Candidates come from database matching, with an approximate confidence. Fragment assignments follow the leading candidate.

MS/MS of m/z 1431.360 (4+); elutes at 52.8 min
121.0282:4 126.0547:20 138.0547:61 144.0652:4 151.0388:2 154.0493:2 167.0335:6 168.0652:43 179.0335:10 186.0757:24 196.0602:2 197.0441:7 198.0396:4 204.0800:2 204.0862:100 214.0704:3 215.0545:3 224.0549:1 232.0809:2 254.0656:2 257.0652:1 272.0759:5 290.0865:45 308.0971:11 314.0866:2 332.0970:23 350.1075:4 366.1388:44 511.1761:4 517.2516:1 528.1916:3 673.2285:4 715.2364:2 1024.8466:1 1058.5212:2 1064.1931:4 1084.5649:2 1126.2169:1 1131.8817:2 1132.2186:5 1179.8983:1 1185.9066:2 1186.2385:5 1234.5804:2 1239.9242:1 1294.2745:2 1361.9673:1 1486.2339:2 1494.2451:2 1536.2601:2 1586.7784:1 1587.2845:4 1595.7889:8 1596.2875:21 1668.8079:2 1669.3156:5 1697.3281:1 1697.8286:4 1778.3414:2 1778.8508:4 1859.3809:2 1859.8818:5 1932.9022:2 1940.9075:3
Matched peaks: no assignments
Proposed peptides: no confident match
Precursor neutral mass: 5721.411 Da

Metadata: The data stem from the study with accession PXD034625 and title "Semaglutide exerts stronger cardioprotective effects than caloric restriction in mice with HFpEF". Sample organism: Mus musculus. Peptides were generated by digestion with trypsin. Tandem mass spectra were obtained by HCD.